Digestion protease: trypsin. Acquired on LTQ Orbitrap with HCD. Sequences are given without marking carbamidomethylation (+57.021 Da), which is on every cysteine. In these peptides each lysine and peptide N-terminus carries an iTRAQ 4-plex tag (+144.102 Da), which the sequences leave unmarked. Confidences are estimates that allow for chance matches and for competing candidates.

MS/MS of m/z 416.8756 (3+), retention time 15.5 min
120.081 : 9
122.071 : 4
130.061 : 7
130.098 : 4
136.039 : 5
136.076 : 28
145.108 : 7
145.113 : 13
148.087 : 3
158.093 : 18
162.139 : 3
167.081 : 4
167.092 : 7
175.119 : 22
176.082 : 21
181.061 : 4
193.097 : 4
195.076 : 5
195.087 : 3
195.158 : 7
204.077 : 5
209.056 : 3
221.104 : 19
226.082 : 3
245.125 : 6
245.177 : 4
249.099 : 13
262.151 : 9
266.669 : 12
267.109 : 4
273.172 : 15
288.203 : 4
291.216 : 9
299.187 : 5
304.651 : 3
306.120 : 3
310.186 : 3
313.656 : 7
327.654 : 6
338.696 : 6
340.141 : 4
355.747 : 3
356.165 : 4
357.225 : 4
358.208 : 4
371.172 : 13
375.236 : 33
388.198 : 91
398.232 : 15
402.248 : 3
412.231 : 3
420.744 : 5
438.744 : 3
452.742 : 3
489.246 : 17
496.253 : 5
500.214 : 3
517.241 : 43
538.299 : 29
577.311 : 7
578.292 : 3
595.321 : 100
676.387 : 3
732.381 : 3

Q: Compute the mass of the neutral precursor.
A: Computed: 1247.605 Da. Method: (m/z − 1.00728) × 3.

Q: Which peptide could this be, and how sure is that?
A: QDEHGYISR, 99%

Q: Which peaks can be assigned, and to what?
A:
mz,ion
136.076,immonium Y
158.093,y(1)-NH3
167.092,internal HG-CO
175.119,y(1)
195.087,internal HG
245.125,y(2)-NH3
245.177,a(1)
249.099,internal EH-H2O
262.151,y(2)
267.109,internal EH
273.172,b(1)
327.654,b(4)++
356.165,b(5)++
357.225,y(3)-H2O
358.208,y(3)-NH3
371.172,b(2)-NH3
375.236,y(3)
388.198,b(2)
489.246,a(3)
500.214,b(3)-NH3
517.241,b(3)
538.299,y(4)
577.311,y(5)-H2O
578.292,y(5)-NH3
595.321,y(5)
732.381,y(6)

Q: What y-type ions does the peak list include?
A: y1, y2, y3, y4, y5 and y6.

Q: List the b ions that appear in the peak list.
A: b1, b2, b3, b4 and b5.

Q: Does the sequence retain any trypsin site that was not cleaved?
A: No.

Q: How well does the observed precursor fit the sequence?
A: Since the calculated m/z is 416.8745, the error works out to +2.7 ppm.